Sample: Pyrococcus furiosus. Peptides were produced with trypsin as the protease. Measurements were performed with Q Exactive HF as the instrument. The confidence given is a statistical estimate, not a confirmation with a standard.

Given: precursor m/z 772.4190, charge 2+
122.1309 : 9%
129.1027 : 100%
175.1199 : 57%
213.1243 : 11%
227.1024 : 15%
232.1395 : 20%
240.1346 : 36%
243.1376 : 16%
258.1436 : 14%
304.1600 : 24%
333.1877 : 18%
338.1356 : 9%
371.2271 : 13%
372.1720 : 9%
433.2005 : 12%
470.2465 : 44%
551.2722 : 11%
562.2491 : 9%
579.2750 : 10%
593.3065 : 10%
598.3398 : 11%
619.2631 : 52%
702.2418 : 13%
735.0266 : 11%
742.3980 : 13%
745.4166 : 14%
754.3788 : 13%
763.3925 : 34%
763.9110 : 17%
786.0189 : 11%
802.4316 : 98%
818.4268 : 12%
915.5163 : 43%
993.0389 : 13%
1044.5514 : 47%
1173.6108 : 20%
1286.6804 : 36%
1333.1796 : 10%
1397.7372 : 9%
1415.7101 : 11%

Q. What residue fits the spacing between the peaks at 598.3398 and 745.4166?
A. That is a gap of 147.0768, so it matches phenylalanine (F) (residue mass 147.0684).

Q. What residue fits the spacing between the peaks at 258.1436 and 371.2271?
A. Gap of 113.0835 observed, consistent with residue mass 113.0841 for leucine or isoleucine (L/I).

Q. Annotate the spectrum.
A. 175.1199 y(1); 232.1395 y(2); 333.1877 y(3); 470.2465 y(4); 598.3398 y(5); 745.4166 y(6); 802.4316 y(7); 915.5163 y(8); 1044.5514 y(9); 1173.6108 y(10); 1286.6804 y(11); 1415.7101 y(12); 258.1436 b(2); 371.2271 b(3); 742.3980 b(6); 1397.7372 y(12)-H2O; 240.1346 b(2)-H2O; 763.9110 precursor-NH3 2+

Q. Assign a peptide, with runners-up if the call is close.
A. KELEELGFKHTGR [0.99]